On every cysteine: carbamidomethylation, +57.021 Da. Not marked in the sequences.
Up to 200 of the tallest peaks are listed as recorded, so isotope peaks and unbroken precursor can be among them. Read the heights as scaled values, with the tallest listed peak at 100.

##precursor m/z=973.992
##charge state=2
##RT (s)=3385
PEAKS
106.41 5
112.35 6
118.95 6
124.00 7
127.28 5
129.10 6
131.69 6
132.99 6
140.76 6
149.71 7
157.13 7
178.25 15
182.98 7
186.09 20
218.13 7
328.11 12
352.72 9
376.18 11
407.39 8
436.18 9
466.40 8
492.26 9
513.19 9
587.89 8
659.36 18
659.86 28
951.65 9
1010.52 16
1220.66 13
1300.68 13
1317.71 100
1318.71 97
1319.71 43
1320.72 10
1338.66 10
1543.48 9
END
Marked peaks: 1317.71 is y(11); 1318.71 is y(11) isotope; 1319.71 is y(11) 2nd isotope; 659.86 is y(11)^2 isotope; 186.09 is b(2); 659.36 is y(11)^2; 1010.52 is y(8); 1220.66 is y(10); 1300.68 is y(11)-17; 1320.72 is y(11) 3rd isotope; 513.19 is b(5)-18
Candidates: {"NADETVPPIGINFWAFR": "highly likely"}
Chemical formula: C91H131N23O25
Monoisotopic mass: 1945.9686 Da
Backbone bonds with an ion: 4 of 16
Neutral mass: 1945.969 Da
Order taken from the database: N1-A2, D3-V6, P8-I9, G10-R17

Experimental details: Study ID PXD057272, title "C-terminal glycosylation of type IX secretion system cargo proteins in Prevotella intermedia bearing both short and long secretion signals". Organism: Prevotella intermedia ATCC 25611 = DSM 20706. Sample details: strain: ATCC 25611; medium: brain-heart infusion and tryptic soy broth with hemin, vitamin K and cysteine; time: 24 h growth. Enzymatic digestion was performed using trypsin. The data come from Orbitrap Fusion Lumos.